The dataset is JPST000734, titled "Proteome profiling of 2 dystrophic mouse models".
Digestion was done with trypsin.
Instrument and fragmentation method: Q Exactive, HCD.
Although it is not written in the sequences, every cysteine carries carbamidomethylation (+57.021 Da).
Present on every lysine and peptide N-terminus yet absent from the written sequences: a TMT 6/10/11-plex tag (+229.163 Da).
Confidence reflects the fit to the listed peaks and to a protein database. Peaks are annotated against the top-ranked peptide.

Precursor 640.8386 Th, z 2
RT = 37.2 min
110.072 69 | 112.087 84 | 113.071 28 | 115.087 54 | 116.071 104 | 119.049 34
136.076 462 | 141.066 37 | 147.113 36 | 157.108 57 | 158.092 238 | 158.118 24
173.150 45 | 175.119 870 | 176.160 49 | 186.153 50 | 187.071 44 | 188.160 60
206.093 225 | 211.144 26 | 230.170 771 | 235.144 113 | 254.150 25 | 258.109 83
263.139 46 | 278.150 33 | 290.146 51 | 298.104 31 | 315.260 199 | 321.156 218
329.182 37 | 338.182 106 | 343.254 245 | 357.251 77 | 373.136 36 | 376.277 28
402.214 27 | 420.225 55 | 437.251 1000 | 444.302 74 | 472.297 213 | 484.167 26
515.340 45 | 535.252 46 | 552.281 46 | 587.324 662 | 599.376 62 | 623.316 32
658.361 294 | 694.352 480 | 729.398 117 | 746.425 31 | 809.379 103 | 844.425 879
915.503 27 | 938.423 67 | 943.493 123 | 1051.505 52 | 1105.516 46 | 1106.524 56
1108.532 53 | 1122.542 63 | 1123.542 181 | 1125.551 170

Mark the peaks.
  175.12 y1
  338.18 y2
  437.25 y3
  552.28 y4
  623.32 y5
  694.35 y6
  809.38 y7
  938.42 y8
  343.25 b1
  472.30 b2
  587.32 b3
  658.36 b4
  729.40 b5
  844.43 b6
  943.49 b7
  157.11 y1-H2O
  158.09 y1-NH3
  321.16 y2-NH3
  420.23 y3-NH3
  535.25 y4-NH3
  315.26 a1
  444.30 a2
  915.50 a7
  187.07 internal DA
  235.14 internal VY-CO
  258.11 internal DAA
  263.14 internal VY
  373.14 internal DAAD
  112.09 R-NH3 immonium
  136.08 Y immonium
  230.17 whole tag

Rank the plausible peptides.
1. LEDAADVYR - 99%

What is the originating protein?
N-alpha-acetyltransferase 15, NatA auxiliary subunit (Naa15, Q80UM3), residues 240 to 248.

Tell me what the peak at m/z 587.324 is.
The signal at m/z 587.324 is annotated b3: the first 3 residues (LED), charge 1+.